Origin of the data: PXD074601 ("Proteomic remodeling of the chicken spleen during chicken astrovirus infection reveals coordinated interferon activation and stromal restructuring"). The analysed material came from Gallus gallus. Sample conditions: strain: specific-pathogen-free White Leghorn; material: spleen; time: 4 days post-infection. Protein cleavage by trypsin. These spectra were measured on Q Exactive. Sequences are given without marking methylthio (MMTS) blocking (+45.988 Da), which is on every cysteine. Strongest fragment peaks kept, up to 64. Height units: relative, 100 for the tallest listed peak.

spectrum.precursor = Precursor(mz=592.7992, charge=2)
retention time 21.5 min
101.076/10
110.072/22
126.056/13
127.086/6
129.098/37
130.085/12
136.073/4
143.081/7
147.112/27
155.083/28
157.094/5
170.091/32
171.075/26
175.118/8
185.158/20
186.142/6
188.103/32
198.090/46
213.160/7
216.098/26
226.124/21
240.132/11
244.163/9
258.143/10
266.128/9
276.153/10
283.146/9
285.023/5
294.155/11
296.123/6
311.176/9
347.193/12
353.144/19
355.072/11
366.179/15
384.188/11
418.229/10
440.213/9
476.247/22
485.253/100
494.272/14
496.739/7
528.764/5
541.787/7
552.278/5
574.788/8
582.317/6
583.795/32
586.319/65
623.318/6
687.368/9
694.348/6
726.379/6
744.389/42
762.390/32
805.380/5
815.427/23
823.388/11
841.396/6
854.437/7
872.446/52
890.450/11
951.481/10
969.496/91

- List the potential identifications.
  * QSPGAGTPAAAEK (very strong)

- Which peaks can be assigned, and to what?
  147.112  y1
276.153  y2
347.193  y3
418.229  y4
586.319  y6
687.368  y7
744.389  y8
815.427  y9
872.446  y10
969.496  y11
485.253  y11++
528.764  y12++
216.098  b2
130.085  y1-NH3
258.143  y2-H2O
726.379  y8-H2O
854.437  y10-H2O
951.481  y11-H2O
476.247  y11-H2O++
198.090  b2-H2O
296.123  b3-NH3
353.144  b4-NH3
188.103  a2
583.795  p-H2O++
127.086  internal PG-CO
143.081  internal AA
155.083  internal PG
240.132  internal PAA
384.188  internal PGAGT
440.213  internal PAAAE